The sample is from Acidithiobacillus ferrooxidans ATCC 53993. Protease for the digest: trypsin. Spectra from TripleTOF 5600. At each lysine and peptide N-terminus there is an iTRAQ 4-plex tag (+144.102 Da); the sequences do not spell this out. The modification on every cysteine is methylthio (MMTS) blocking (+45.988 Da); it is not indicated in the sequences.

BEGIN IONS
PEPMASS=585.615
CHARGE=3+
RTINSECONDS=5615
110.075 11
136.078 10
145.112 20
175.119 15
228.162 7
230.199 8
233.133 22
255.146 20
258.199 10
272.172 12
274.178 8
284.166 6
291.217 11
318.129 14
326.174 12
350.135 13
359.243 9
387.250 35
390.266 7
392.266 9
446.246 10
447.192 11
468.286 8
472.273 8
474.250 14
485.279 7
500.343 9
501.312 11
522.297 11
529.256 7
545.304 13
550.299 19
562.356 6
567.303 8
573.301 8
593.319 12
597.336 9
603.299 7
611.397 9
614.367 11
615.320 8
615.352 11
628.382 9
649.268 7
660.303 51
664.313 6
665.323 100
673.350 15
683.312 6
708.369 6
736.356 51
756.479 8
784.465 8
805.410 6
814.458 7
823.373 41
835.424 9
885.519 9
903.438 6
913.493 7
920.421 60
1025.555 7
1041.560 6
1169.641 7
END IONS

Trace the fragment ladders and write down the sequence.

For precursor m/z 585.615 and charge 3+: neutral mass 1753.823 Da.

y-ion ladder, read starting at the C-terminus, from H2O plus a proton (19.018):
y1 175.119: +156.101 = R
y2 272.172: +97.053 = P
y4 474.250: +202.078 = perhaps A + M, or D + S, or T + T (order unknown)
y5 603.299: +129.049 = E
y6 660.303: +57.004 = G
y7 823.373: +163.070 = Y
y8 920.421: +97.048 = P
How far from the last y ion to MH+? 834.41 = an unresolved gap

b series, N-terminal residue first, counted from a proton (1.007):
b? 550.299: +549.292 = an unresolved gap
b? 665.323: +115.024 = D
b? 736.356: +71.033 = A
b? 835.424: +99.068 = V

These singly charged ions give only part of the sequence: [gap 549.292]DAVPYGE[gap 202.078]PR.

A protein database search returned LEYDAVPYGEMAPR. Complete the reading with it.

- (+144.10)-LEY: calculated 549.292, observed 549.292
- MA: calculated 202.078, observed 202.078
Peptide mass: 1753.847 Da (calculated).

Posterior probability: 99%
Assignments: 136.078 imm Y, 175.119 y1, 230.199 a1, 255.146 y2-NH3, 272.172 y2, 350.135 int(YDA), 359.243 a2, 474.250 y4, 522.297 a3, 550.299 b3, 603.299 y5, 660.303 y6, 665.323 b4, 708.369 a5, 736.356 b5, 823.373 y7, 835.424 b6, 920.421 y8